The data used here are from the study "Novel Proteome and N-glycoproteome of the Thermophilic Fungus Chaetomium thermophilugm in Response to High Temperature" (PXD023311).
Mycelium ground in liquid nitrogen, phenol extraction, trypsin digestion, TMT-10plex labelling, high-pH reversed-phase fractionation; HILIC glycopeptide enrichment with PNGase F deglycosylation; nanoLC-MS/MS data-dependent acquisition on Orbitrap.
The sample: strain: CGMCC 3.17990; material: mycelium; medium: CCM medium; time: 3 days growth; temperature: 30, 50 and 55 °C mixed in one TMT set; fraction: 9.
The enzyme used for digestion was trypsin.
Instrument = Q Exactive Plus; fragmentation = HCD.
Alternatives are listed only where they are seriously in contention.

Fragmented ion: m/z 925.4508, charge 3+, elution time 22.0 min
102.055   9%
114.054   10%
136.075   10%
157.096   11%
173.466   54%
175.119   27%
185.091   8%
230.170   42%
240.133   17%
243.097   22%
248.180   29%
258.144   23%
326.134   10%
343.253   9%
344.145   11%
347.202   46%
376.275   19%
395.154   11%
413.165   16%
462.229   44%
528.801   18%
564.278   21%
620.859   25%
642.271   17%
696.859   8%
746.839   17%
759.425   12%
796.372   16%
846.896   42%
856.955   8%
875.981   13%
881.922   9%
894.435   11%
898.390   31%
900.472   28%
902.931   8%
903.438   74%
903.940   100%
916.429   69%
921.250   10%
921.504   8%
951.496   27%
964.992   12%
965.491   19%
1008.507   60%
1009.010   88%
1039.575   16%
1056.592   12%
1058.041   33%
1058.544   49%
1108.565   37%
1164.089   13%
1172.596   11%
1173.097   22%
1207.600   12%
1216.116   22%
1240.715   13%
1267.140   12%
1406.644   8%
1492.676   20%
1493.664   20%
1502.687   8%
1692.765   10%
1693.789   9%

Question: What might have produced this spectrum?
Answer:
1. [Acetyl]-AETSQTVSESASQADLAPSLPAYRPR, probability 90%

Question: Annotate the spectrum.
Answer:
ion	m/z
imm(E)	102.055
b1+	114.054
imm(Y)	136.075
y1+	175.119
b2+	243.097
b3-H2O+	326.134
b3+	344.145
b4-H2O+	413.165
y9++	528.801
y11++	620.859
b6-H2O+	642.271
y6+	759.425
y16++	856.955
y17++	900.472
y18++	964.992
y18++ M+1	965.491
y19++	1008.507
y19++ M+1	1009.010
y9-NH3+	1039.575
y9+	1056.592
y20++	1058.041
y20++ M+1	1058.544
y21++	1108.565
y22-NH3++	1164.089
y22++	1172.596
y22++ M+1	1173.097
y23-NH3++	1207.600
y23++	1216.116
y11+	1240.715

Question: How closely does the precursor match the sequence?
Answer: The m/z should be 925.4579 in theory, so the error is -7.7 ppm.

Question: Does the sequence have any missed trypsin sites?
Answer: Zero missed sites.